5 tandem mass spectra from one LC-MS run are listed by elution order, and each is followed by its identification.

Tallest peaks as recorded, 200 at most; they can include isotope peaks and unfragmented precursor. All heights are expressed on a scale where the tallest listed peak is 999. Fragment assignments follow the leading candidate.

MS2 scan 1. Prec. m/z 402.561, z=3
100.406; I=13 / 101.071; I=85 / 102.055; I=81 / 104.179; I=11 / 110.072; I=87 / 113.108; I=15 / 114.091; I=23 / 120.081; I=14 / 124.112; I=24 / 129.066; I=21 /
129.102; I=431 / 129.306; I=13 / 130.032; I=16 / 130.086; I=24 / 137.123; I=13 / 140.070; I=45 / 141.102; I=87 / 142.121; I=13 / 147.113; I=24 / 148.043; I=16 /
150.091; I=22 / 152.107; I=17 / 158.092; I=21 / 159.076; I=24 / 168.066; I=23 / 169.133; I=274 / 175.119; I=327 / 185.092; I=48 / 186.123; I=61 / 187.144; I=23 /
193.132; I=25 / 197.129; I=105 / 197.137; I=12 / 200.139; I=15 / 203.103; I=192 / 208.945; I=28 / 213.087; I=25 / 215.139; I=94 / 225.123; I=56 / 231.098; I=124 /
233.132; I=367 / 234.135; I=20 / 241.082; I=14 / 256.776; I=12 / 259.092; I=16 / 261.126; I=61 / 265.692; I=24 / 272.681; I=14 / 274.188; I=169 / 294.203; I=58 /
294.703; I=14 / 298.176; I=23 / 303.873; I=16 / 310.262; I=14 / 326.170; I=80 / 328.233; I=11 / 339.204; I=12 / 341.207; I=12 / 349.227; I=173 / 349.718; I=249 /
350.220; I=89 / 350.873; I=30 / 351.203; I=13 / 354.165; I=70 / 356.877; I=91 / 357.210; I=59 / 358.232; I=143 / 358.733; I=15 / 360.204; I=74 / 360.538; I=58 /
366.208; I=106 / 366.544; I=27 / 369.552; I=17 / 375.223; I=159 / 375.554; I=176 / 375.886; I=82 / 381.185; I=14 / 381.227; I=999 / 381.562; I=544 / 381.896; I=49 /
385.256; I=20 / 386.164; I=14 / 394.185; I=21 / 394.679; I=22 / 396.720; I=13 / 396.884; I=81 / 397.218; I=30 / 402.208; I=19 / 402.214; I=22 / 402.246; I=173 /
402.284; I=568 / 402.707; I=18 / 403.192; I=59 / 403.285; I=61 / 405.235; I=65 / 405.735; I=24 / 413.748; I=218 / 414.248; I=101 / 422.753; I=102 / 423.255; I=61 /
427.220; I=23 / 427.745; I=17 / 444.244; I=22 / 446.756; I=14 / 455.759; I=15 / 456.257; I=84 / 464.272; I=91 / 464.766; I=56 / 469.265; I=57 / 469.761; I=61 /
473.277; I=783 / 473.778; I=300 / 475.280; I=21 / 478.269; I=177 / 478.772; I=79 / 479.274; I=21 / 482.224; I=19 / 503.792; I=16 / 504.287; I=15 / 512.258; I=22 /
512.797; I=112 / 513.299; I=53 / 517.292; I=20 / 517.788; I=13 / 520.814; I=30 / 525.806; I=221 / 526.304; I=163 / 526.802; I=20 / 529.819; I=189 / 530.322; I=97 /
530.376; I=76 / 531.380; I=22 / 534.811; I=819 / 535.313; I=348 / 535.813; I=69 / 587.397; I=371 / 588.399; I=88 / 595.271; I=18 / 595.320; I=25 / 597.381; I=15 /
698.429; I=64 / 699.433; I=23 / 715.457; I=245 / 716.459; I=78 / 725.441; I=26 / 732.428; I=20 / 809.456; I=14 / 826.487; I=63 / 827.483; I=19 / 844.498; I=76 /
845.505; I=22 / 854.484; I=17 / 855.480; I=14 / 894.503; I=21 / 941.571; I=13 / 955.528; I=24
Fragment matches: 175.12: y_1, 274.19: y_2, 530.38: y_4, 265.69: y_4²⁺, 587.40: y_5, 294.20: y_5²⁺, 715.46: y_6, 358.23: y_6²⁺, 844.50: y_7, 422.75: y_7²⁺, 473.28: y_8²⁺, 529.82: y_9²⁺, 261.13: b_2, 158.09: y_1-NH3, 385.26: y_3-NH3, 193.13: y_3-NH3²⁺, 698.43: y_6-NH3, 349.72: y_6-NH3²⁺, 826.49: y_7-H2O, 413.75: y_7-H2O²⁺, 464.27: y_8-H2O²⁺, 464.77: y_8-NH3²⁺, 520.81: y_9-H2O²⁺, 197.13: b_2-CH4SO, 298.18: b_3-CH4SO, 427.22: b_4-CH4SO, 394.19: b_7-NH3²⁺, 233.13: a_2, 381.23: p-CH4SO³⁺, 396.88: p-NH3³⁺, 101.07: Q immonium, 102.06: E immonium, 234.14: a_2 isotope, 294.70: y_5²⁺ isotope, 350.22: y_6-NH3²⁺ isotope, 358.73: y_6²⁺ isotope, 381.56: p-CH4SO³⁺ isotope, 381.90: p-CH4SO³⁺ 2nd isotope, 397.22: p-NH3³⁺ isotope, 414.25: y_7-H2O²⁺ isotope, 423.26: y_7²⁺ isotope, 473.78: y_8²⁺ isotope, 530.32: y_9²⁺ isotope, 531.38: y_4 isotope, 588.40: y_5 isotope, 699.43: y_6-NH3 isotope, 716.46: y_6 isotope, 827.48: y_7-H2O isotope, 845.51: y_7 isotope
Suggested sequence: M[Oxidation]LTEQGKKVR (prob. 0.99)
Calculated monoisotopic mass: 1204.6598 Da

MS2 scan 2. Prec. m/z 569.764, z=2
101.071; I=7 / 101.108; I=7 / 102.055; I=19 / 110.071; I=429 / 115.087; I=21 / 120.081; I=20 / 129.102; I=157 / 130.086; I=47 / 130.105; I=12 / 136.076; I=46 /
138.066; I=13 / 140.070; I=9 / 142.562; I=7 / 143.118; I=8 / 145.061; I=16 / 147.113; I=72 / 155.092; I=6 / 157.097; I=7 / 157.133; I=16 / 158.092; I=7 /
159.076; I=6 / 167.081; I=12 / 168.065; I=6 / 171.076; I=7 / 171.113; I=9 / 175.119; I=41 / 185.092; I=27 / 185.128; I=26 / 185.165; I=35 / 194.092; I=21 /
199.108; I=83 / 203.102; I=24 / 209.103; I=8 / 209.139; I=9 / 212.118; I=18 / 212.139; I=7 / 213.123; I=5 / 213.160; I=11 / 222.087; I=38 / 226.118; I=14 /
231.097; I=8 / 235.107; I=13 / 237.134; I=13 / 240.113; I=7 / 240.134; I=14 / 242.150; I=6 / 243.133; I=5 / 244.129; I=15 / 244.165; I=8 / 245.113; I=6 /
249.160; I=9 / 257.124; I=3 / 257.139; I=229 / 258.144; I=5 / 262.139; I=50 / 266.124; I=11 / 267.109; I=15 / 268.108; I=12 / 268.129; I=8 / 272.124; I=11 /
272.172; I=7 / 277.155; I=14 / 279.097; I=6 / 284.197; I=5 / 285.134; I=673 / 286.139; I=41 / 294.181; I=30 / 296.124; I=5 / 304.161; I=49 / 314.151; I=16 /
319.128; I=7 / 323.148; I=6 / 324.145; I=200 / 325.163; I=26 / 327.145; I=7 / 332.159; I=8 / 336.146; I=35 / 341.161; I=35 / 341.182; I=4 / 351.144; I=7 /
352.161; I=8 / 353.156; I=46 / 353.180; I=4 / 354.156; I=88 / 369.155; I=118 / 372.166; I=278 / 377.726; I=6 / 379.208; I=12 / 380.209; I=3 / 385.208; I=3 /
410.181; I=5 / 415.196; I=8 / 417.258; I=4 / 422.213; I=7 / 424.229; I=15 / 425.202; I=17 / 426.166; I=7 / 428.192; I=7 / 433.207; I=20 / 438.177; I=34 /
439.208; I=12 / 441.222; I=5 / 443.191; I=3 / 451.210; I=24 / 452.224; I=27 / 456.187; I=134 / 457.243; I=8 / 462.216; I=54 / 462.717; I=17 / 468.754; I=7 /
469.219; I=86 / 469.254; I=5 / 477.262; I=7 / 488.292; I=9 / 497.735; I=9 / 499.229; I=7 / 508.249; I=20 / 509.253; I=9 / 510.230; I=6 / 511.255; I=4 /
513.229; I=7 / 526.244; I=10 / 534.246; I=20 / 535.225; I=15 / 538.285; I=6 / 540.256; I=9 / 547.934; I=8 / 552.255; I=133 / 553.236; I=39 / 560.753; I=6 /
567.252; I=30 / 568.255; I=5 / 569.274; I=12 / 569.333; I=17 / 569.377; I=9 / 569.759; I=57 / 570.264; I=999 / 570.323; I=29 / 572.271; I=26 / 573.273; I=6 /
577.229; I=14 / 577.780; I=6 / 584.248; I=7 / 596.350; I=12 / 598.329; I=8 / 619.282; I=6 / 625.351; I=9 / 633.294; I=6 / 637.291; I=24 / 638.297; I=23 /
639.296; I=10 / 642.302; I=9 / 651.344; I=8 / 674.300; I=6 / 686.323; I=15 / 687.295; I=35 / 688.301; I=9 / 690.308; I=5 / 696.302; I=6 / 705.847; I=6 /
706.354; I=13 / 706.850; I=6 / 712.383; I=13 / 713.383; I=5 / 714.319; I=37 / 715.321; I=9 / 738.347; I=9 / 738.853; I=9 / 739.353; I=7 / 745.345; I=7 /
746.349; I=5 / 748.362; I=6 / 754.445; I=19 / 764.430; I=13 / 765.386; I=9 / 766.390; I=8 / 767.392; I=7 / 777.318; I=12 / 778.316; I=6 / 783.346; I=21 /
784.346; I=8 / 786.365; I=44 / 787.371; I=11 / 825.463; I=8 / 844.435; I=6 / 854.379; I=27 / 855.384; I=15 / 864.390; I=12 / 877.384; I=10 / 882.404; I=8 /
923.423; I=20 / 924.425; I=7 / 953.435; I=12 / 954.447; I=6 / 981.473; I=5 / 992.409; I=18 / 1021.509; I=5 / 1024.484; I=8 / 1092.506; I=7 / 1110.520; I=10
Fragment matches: 147.11: y_1, 262.14: y_2, 425.20: y_3, 572.27: y_4, 687.30: y_5, 786.37: y_6, 923.42: y_7, 462.22: y_7²⁺, 497.74: y_8²⁺, 526.24: y_9²⁺, 145.06: b_2, 353.16: b_4, 452.22: b_5, 567.25: b_6, 714.32: b_7, 877.38: b_8, 992.41: b_9, 129.10: y_1-H2O, 130.09: y_1-NH3, 244.13: y_2-H2O, 245.11: y_2-NH3, 696.30: b_7-H2O, 325.16: a_4, 424.23: a_5, 686.32: a_7, 560.75: p-H2O²⁺, 569.76: p²⁺, 266.12: int GAH, 352.16: int HVD, 426.17: int DFY, 499.23: int HVDF, 101.11: K immonium, 110.07: H immonium, 120.08: F immonium, 136.08: Y immonium, 130.11: y_1-H2O isotope, 462.72: y_7²⁺ isotope, 568.26: b_6 isotope, 573.27: y_4 isotope, 688.30: y_5 isotope, 715.32: b_7 isotope, 787.37: y_6 isotope, 924.43: y_7 isotope
Suggested sequence: SGAHVDFYDK (prob. 0.99)
Calculated monoisotopic mass: 1137.5091 Da
Probably co-isolated: IAVAAQNC[Carbamidomethyl]YK (2+, m/z 569.29): 185.13: b_2, 284.20: b_3, 584.25: y_4, 783.35: y_6, 854.38: y_7, 1024.48: y_9

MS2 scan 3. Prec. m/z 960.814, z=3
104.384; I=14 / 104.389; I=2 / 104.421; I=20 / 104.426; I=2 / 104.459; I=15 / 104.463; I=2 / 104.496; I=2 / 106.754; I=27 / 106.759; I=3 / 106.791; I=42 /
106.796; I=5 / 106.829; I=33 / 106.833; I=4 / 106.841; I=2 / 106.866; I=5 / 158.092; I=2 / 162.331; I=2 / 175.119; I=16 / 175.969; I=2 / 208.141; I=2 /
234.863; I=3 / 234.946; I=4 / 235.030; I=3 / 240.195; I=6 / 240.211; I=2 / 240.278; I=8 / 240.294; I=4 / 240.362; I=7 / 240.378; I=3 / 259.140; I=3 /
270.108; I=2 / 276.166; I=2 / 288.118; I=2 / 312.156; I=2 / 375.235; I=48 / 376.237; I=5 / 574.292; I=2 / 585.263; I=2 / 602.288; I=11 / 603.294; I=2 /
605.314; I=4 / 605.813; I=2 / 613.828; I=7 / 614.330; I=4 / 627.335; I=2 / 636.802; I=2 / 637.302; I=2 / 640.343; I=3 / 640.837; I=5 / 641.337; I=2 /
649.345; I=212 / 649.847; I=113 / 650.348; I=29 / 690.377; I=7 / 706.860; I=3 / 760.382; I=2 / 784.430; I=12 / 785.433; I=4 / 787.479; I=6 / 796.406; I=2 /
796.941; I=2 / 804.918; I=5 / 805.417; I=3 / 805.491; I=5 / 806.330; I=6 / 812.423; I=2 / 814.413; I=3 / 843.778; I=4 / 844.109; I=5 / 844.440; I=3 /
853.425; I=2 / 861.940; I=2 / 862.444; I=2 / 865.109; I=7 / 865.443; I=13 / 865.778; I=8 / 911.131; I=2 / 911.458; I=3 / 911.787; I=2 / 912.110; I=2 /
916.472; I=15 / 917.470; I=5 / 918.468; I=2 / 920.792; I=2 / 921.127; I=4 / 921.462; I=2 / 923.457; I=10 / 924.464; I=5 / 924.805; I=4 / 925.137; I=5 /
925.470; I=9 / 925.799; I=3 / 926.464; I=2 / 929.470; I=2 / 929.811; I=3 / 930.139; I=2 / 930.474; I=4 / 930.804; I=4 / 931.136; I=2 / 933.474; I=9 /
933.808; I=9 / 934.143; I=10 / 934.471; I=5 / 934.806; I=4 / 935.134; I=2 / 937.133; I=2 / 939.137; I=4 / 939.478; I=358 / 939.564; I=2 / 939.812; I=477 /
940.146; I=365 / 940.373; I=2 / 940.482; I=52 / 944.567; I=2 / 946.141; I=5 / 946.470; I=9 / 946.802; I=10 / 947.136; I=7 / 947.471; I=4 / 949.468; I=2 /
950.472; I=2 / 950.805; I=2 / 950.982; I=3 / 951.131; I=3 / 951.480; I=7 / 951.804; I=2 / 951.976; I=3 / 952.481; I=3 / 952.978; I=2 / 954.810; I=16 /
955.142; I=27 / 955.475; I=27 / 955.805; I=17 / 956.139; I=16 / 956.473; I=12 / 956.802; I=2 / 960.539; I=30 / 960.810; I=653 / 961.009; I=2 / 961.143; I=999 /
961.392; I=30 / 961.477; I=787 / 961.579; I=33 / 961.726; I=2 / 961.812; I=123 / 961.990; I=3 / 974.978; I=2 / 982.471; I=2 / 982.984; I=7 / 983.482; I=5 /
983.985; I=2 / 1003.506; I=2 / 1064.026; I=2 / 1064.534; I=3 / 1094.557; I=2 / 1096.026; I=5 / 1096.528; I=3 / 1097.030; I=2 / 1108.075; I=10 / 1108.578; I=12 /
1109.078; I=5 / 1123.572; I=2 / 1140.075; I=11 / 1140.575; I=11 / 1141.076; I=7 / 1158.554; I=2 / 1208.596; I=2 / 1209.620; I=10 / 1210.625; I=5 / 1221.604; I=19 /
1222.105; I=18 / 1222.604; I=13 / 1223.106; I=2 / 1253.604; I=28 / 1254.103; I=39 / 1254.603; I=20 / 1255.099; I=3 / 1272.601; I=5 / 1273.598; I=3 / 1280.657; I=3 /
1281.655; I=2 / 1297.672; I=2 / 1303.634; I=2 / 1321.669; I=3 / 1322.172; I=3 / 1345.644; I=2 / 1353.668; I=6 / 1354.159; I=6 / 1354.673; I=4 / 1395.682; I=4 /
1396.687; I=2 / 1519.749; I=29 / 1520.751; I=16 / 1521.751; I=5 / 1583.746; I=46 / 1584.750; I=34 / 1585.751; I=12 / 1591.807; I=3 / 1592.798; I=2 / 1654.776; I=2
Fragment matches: 175.12: y_1, 276.17: y_2, 375.24: y_3, 690.38: y_6, 916.47: y_8, 613.83: y_11²⁺, 649.35: y_12²⁺, 706.86: y_13²⁺, 804.92: y_15²⁺, 861.94: y_16²⁺, 1140.08: y_21²⁺, 865.11: y_24³⁺, 937.13: y_26³⁺, 288.12: b_3, 602.29: b_6, 812.42: b_8, 1158.55: b_11, 1272.60: b_12, 636.80: b_12²⁺, 1583.75: b_15, 1654.78: b_16, 982.98: b_19²⁺, 1096.03: b_21²⁺, 1253.60: b_24²⁺, 1353.67: b_26²⁺, 158.09: y_1-NH3, 259.14: y_2-NH3, 1209.62: y_11-NH3, 605.31: y_11-NH3²⁺, 1280.66: y_12-NH3, 640.34: y_12-H2O²⁺, 640.84: y_12-NH3²⁺, 1395.68: y_13-NH3, 1591.81: y_15-NH3, 796.41: y_15-NH3²⁺, 853.43: y_16-NH3²⁺, 1108.08: y_21-CH4SO²⁺, 270.11: b_3-H2O, 585.26: b_6-NH3, 1094.56: b_11-CH4SO, 1208.60: b_12-CH4SO, 1519.75: b_15-CH4SO, 574.29: a_6, 784.43: a_8, 939.48: p-CH4SO³⁺, 954.81: p-H2O³⁺, 960.81: p³⁺, 312.16: int PVD, 376.24: y_3 isotope, 603.29: b_6 isotope, 605.81: y_11-NH3²⁺ isotope, 614.33: y_11²⁺ isotope, 637.30: b_12²⁺ isotope, 641.34: y_12-NH3²⁺ isotope, 649.85: y_12²⁺ isotope, 650.35: y_12²⁺ 2nd isotope, 785.43: a_8 isotope, 805.42: y_15²⁺ isotope, 862.44: y_16²⁺ isotope, 865.44: y_24³⁺ isotope, 865.78: y_24³⁺ 2nd isotope, 917.47: y_8 isotope, 918.47: y_8 2nd isotope, 939.81: p-CH4SO³⁺ isotope, 940.15: p-CH4SO³⁺ 2nd isotope, 940.48: p-CH4SO³⁺ 3rd isotope, 955.14: p-H2O³⁺ isotope, 955.48: p-H2O³⁺ 2nd isotope, 955.81: p-H2O³⁺ 3rd isotope, 961.14: p³⁺ isotope, 961.48: p³⁺ 2nd isotope, 961.81: p³⁺ 3rd isotope, 983.48: b_19²⁺ isotope, 983.99: b_19²⁺ 2nd isotope, 1096.53: b_21²⁺ isotope, 1097.03: b_21²⁺ 2nd isotope, 1108.58: y_21-CH4SO²⁺ isotope, 1109.08: y_21-CH4SO²⁺ 2nd isotope, 1140.58: y_21²⁺ isotope, 1141.08: y_21²⁺ 2nd isotope, 1210.63: y_11-NH3 isotope, 1254.10: b_24²⁺ isotope, 1254.60: b_24²⁺ 2nd isotope, 1255.10: b_24²⁺ 3rd isotope, 1273.60: b_12 isotope, 1281.66: y_12-NH3 isotope, 1354.16: b_26²⁺ isotope, 1396.69: y_13-NH3 isotope, 1520.75: b_15-CH4SO isotope, 1521.75: b_15-CH4SO 2nd isotope, 1584.75: b_15 isotope, 1585.75: b_15 2nd isotope, 1592.80: y_15-NH3 isotope
Suggested sequence: ASEASRPIM[Oxidation]AQNPVDAPGRPEVTDVTR (prob. 0.90)
Calculated monoisotopic mass: 2879.4196 Da

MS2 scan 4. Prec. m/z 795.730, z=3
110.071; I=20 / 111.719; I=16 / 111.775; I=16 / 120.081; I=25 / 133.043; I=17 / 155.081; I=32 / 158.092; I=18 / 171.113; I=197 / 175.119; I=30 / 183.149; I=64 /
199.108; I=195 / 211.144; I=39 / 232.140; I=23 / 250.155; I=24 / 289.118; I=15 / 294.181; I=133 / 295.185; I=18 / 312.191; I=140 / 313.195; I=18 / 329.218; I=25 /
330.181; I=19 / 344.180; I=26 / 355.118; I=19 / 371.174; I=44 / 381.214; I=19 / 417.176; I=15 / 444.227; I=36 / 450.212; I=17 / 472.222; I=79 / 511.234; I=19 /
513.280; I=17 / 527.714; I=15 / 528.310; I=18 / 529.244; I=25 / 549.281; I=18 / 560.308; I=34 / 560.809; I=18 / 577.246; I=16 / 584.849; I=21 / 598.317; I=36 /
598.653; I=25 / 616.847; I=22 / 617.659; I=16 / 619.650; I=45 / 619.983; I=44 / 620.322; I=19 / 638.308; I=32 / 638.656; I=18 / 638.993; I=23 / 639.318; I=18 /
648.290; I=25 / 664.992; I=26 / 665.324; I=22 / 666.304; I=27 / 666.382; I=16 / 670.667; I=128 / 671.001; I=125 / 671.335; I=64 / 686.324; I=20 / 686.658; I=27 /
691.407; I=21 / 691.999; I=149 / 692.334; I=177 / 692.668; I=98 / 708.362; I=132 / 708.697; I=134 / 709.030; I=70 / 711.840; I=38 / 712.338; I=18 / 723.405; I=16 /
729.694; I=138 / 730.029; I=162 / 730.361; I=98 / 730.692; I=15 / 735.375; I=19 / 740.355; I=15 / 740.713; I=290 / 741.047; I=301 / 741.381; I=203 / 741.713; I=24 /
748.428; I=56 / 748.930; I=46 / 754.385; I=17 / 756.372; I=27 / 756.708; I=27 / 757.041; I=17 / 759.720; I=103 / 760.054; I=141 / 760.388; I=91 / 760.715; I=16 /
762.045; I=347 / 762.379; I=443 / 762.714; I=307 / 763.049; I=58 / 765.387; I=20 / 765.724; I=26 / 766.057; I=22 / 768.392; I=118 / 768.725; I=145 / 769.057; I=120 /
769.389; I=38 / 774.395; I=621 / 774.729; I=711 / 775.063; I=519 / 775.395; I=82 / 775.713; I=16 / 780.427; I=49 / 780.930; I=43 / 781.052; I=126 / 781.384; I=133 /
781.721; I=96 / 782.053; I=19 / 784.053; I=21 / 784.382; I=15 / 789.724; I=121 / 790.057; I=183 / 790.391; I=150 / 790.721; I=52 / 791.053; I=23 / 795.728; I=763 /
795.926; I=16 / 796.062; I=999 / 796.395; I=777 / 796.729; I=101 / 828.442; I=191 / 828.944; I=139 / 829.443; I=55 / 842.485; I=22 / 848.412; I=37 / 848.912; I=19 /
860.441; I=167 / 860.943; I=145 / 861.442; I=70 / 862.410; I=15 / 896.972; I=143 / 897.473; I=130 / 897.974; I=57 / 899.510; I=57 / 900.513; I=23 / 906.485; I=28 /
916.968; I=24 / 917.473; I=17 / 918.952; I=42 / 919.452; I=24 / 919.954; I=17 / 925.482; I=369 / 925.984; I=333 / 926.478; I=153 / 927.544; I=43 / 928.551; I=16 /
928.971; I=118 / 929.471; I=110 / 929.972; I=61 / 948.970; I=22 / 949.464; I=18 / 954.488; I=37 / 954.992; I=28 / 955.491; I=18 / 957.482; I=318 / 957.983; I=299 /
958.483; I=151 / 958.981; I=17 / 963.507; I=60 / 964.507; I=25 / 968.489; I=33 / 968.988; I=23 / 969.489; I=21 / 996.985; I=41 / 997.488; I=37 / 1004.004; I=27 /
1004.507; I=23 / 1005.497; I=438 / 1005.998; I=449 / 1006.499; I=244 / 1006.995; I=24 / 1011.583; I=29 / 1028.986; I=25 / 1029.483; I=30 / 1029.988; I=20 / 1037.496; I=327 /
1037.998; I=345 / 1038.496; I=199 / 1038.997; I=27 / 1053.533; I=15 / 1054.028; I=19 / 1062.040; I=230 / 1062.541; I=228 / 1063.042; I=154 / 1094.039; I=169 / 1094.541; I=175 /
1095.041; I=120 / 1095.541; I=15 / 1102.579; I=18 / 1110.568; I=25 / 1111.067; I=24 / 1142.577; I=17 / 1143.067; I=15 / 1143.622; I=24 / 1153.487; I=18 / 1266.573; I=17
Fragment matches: 175.12: y_1, 232.14: y_2, 450.21: y_4, 549.28: y_5, 906.49: y_8, 963.51: y_9, 560.31: y_10²⁺, 616.85: y_11²⁺, 666.38: y_12²⁺, 723.41: y_13²⁺, 780.43: y_14²⁺, 860.44: y_15²⁺, 928.97: y_16²⁺, 957.48: y_17²⁺, 1037.50: y_18²⁺, 692.00: y_18³⁺, 1094.04: y_19²⁺, 729.69: y_19³⁺, 762.05: y_20³⁺, 199.11: b_2, 312.19: b_3, 472.22: b_4, 529.24: b_5, 666.30: b_6, 527.71: b_9²⁺, 1153.49: b_10, 577.25: b_10²⁺, 1266.57: b_11, 711.84: b_12²⁺, 740.36: b_13²⁺, 862.41: b_15²⁺, 918.95: b_16²⁺, 968.49: b_17²⁺, 1004.00: b_18²⁺, 158.09: y_1-NH3, 842.49: y_8-CH4SO, 899.51: y_9-CH4SO, 1102.58: y_10-NH3, 528.31: y_10-CH4SO²⁺, 584.85: y_11-CH4SO²⁺, 691.41: y_13-CH4SO²⁺, 748.43: y_14-CH4SO²⁺, 828.44: y_15-CH4SO²⁺, 896.97: y_16-CH4SO²⁺, 925.48: y_17-CH4SO²⁺, 948.97: y_17-NH3²⁺, 1005.50: y_18-CH4SO²⁺, 1028.99: y_18-NH3²⁺, 1062.04: y_19-CH4SO²⁺, 294.18: b_3-H2O, 511.23: b_5-H2O, 648.29: b_6-H2O, 171.11: a_2, 444.23: a_4, 638.31: a_6, 774.40: p-CH4SO³⁺, 789.72: p-H2O³⁺, 795.73: p³⁺, 355.12: int C[Carbamidomethyl]GH, 371.17: int PLC[Carbamidomethyl], 110.07: H immonium, 120.08: F immonium, 133.04: C(cam) immonium, 295.19: b_3-H2O isotope, 313.20: b_3 isotope, 560.81: y_10²⁺ isotope, 692.33: y_18³⁺ isotope, 692.67: y_18³⁺ 2nd isotope, 712.34: b_12²⁺ isotope, 730.03: y_19³⁺ isotope, 730.36: y_19³⁺ 2nd isotope, 730.69: y_19³⁺ 3rd isotope, 748.93: y_14-CH4SO²⁺ isotope, 762.38: y_20³⁺ isotope, 762.71: y_20³⁺ 2nd isotope, 763.05: y_20³⁺ 3rd isotope, 774.73: p-CH4SO³⁺ isotope, 775.06: p-CH4SO³⁺ 2nd isotope, 775.40: p-CH4SO³⁺ 3rd isotope, 780.93: y_14²⁺ isotope, 790.06: p-H2O³⁺ isotope, 790.39: p-H2O³⁺ 2nd isotope, 790.72: p-H2O³⁺ 3rd isotope, 796.06: p³⁺ isotope, 796.40: p³⁺ 2nd isotope, 796.73: p³⁺ 3rd isotope, 828.94: y_15-CH4SO²⁺ isotope, 829.44: y_15-CH4SO²⁺ 2nd isotope, 860.94: y_15²⁺ isotope, 861.44: y_15²⁺ 2nd isotope, 897.47: y_16-CH4SO²⁺ isotope, 897.97: y_16-CH4SO²⁺ 2nd isotope, 900.51: y_9-CH4SO isotope, 919.45: b_16²⁺ isotope, 919.95: b_16²⁺ 2nd isotope, 925.98: y_17-CH4SO²⁺ isotope, 926.48: y_17-CH4SO²⁺ 2nd isotope, 929.47: y_16²⁺ isotope, 929.97: y_16²⁺ 2nd isotope, 949.46: y_17-NH3²⁺ isotope, 957.98: y_17²⁺ isotope, 958.48: y_17²⁺ 2nd isotope, 958.98: y_17²⁺ 3rd isotope, 964.51: y_9 isotope, 968.99: b_17²⁺ isotope, 969.49: b_17²⁺ 2nd isotope, 1004.51: b_18²⁺ isotope, 1006.00: y_18-CH4SO²⁺ isotope, 1006.50: y_18-CH4SO²⁺ 2nd isotope, 1007.00: y_18-CH4SO²⁺ 3rd isotope, 1029.48: y_18-NH3²⁺ isotope, 1029.99: y_18-NH3²⁺ 2nd isotope, 1038.00: y_18²⁺ isotope, 1038.50: y_18²⁺ 2nd isotope, 1039.00: y_18²⁺ 3rd isotope, 1062.54: y_19-CH4SO²⁺ isotope, 1063.04: y_19-CH4SO²⁺ 2nd isotope, 1094.54: y_19²⁺ isotope, 1095.04: y_19²⁺ 2nd isotope, 1095.54: y_19²⁺ 3rd isotope
Suggested sequence: TPLC[Carbamidomethyl]GHC[Carbamidomethyl]NNVIRGPFLVAM[Oxidation]GR (prob. 0.99)
Calculated monoisotopic mass: 2384.1664 Da

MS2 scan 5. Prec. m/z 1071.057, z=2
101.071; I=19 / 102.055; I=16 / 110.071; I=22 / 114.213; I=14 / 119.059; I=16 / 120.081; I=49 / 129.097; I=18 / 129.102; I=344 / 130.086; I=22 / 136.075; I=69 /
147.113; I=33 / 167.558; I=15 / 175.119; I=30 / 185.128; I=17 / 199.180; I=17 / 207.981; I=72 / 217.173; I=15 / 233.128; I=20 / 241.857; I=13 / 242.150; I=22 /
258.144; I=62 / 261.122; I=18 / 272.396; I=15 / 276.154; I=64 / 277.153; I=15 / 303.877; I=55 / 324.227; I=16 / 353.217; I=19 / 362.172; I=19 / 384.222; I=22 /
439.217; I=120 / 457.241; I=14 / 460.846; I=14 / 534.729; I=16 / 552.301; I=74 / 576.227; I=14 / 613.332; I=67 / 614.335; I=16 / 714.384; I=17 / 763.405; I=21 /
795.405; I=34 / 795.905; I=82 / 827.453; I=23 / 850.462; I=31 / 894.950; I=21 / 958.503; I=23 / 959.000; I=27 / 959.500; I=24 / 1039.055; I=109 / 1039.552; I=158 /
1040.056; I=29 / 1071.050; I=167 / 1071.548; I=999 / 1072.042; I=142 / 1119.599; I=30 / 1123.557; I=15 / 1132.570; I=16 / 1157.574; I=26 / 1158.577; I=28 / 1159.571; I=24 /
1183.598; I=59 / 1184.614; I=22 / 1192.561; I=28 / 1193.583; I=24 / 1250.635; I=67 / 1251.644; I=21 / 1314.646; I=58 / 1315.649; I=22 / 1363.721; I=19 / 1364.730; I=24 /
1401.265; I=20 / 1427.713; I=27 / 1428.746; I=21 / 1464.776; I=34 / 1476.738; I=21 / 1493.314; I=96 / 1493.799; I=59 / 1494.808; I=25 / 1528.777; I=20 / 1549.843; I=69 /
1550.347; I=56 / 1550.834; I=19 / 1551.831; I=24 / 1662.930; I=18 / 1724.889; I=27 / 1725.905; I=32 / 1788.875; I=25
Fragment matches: 147.11: y_1, 276.15: y_2, 439.22: y_3, 552.30: y_4, 850.46: y_7, 1183.60: y_10, 1314.65: y_11, 1427.71: y_12, 1528.78: y_13, 1788.88: y_15, 894.95: y_15²⁺, 353.22: b_3, 613.33: b_5, 714.38: b_6, 827.45: b_7, 958.50: b_8, 1192.56: b_10, 795.41: b_14²⁺, 129.10: y_1-H2O, 130.09: y_1-NH3, 258.14: y_2-H2O, 1119.60: y_10-CH4SO, 1250.64: y_11-CH4SO, 1363.72: y_12-CH4SO, 1464.78: y_13-CH4SO, 1724.89: y_15-CH4SO, 1039.06: p-CH4SO²⁺, 1071.05: p²⁺, 362.17: int PYT, 101.07: Q immonium, 102.06: E immonium, 136.08: Y immonium, 614.34: b_5 isotope, 959.50: b_8 isotope, 1039.55: p-CH4SO²⁺ isotope, 1040.06: p-CH4SO²⁺ 2nd isotope, 1251.64: y_11-CH4SO isotope, 1315.65: y_11 isotope, 1364.73: y_12-CH4SO isotope, 1725.91: y_15-CH4SO isotope
Suggested sequence: [Gln->pyro-Glu]-QIKPYTLMSM[Oxidation]VANLLYEK (prob. 0.99)
Calculated monoisotopic mass: 2140.0948 Da

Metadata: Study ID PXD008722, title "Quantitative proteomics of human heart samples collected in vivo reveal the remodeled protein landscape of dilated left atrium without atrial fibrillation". The biological source of the sample is Homo sapiens. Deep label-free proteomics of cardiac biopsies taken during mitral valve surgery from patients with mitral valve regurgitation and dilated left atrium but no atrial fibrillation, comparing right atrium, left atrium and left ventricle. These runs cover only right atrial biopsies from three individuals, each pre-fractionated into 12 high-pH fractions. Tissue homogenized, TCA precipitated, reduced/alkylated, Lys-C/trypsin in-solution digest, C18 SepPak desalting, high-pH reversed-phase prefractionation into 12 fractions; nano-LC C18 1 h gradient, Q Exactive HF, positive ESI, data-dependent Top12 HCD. Sample conditions: material: right atrium biopsy; clinical group: mitral valve regurgitation; fraction: 7. Digestion protease: trypsin. Fragmentation = HCD.